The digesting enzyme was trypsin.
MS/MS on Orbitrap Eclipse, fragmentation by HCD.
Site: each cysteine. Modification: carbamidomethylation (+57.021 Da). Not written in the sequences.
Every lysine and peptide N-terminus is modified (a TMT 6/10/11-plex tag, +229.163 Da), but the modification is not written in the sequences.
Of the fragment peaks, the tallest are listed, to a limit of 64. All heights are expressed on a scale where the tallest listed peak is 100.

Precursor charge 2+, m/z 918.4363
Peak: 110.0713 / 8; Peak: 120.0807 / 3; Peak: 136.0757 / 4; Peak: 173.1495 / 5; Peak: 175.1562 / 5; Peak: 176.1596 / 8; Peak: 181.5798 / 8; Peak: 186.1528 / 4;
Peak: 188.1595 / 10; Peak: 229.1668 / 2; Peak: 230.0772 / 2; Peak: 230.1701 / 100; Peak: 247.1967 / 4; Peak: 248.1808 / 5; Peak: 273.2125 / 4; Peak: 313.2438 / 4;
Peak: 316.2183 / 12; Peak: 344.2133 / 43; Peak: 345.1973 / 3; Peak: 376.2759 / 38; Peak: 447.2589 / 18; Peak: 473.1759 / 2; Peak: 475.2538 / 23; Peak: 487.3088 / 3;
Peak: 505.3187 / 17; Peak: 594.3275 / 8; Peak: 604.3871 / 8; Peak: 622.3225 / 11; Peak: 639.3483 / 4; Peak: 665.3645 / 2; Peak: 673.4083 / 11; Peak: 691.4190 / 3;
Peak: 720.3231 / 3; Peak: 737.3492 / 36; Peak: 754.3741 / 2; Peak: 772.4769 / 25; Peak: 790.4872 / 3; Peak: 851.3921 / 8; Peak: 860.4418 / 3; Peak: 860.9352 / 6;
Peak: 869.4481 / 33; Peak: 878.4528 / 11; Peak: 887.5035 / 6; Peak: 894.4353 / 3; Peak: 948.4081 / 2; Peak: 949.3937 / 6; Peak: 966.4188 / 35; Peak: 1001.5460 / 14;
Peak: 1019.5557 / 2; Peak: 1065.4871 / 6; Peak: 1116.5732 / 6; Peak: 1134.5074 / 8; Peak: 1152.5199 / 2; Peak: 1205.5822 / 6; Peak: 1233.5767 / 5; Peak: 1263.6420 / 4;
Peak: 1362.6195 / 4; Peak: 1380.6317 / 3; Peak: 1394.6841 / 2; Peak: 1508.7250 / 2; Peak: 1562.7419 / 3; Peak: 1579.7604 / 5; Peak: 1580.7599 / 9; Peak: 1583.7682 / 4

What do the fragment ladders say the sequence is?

Precursor (2+) at m/z 918.4363: neutral mass 1834.858 Da.

y series from the C-terminal end, starting value H2O + H+ (19.018):
y1 376.2759: +357.2581 = K(+229.16)
y2 505.3187: +129.0428 = E
y3 604.3871: +99.0684 = V
From the end of the y ladder to the whole peptide (MH+): 1231.48 = a gap, not read here

Beginning at a proton (1.007), read the b ions from the N-terminus:
b1 344.2133: +343.2060 = N with the terminal +229.16
b2 475.2538: +131.0405 = M
b3 622.3225: +147.0687 = F
b4 737.3492: +115.0267 = D
b5 851.3921: +114.0429 = N
b6 966.4188: +115.0267 = D
b7 1065.4871: +99.0683 = V

From b 1065.4871, y 604.3871 and the neutral mass: 167.00 = S(+79.97)

Answer: the peptide is NMFDNDVS(ph)VEK, with calculated mass 1834.858 Da.

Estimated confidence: 0.99
Fragment annotation: y1 (376.2759), y2 (505.3187), y3 (604.3871), b1 (344.2133), b2 (475.2538), b3 (622.3225), b4 (737.3492), b5 (851.3921), b6 (966.4188), b7 (1065.4871), y2-18 (487.3088), y4-98 (673.4083), y5-98 (772.4769), y6-98 (887.5035), y7-98 (1001.5460), y8-98 (1116.5732), y9-98 (1263.6420), y10-98 (1394.6841), b4-17 (720.3231), b6-18 (948.4081), b6-17 (949.3937), b8-98 (1134.5074), b9-98 (1233.5767), b10-98 (1362.6195), a1 (316.2183), a2 (447.2589), a3 (594.3275), parent-98^2 (869.4481), internal-DN (230.0772), Imm-F (120.0807), whole tag (230.1701)